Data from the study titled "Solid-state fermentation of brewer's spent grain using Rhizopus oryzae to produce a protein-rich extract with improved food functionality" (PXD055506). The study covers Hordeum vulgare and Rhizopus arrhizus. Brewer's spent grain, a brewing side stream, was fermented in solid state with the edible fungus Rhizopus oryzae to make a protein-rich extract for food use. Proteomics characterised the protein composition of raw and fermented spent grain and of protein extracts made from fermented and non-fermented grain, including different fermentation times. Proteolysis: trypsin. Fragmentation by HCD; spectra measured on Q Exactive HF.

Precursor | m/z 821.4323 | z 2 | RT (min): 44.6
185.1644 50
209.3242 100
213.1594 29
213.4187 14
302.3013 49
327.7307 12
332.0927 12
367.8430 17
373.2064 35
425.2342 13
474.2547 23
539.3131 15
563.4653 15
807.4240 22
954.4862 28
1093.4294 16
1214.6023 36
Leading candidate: IVTNPYFSFVTPEK (confidence 90%)
PTMs: none
Calculated mass: 1640.8450 Da
Precursor mass error: +3.1 ppm
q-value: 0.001
Order not shown by the fragments: I1-V2, T3-N4, P5-Y6, S8-V10, P12-K14
Annotated peaks:
- 373.21: y3
- 474.25: y4
- 807.42: y7
- 954.49: y8
- 1214.60: y10
- 213.16: b2
- 185.16: a2